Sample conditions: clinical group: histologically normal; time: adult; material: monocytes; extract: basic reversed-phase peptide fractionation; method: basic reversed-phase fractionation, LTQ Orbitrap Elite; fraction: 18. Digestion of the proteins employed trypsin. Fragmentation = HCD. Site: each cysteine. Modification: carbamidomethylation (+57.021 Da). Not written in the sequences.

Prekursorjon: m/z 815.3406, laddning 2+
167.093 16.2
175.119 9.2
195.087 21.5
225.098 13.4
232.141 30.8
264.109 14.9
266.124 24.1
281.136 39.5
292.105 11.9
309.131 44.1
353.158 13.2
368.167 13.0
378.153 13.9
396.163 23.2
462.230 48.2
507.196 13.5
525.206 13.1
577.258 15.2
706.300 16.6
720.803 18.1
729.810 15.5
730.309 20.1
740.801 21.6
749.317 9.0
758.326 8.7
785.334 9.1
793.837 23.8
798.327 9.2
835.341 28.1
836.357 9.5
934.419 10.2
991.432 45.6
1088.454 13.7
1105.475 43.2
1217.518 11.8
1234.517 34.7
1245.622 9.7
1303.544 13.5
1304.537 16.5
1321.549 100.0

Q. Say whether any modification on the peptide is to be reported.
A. Yes, the following: carbamylation on the N-terminus.

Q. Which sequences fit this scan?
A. (+43.01)-AGHSENGVEEDTEGR
Assignment confidence: 0.99
Other candidates: none

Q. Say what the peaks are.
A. 175.119 y1 +R; 232.141 y2 +G; 462.230 y4 +TE; 577.258 y5 +D; 706.300 y6 +E; 835.341 y7 +E; 934.419 y8 +V; 991.432 y9 +G; 1105.475 y10 +N; 1234.517 y11 +E; 1321.549 y12 +S; 729.810 y13^2+ +H; 758.326 y14^2+ +G; 309.131 b3 +(+43.01)-AGH; 396.163 b4 +S; 525.206 b5 +E; 1088.454 y10-NH3; 1303.544 y12-H2O; 720.803 y13-H2O^2+; 749.317 y14-H2O^2+; 378.153 b4-H2O; 507.196 b5-H2O; 281.136 a3; 368.167 a4; 167.093 internal-GH-CO; 195.087 internal-GH; 225.098 internal-HS; 730.309 y13^2+ isotope; 1304.537 y12-H2O isotope

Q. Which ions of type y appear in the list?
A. y1, y2, y4, y5, y6, y7, y8, y9, y10, y11, y12, y13 and y14.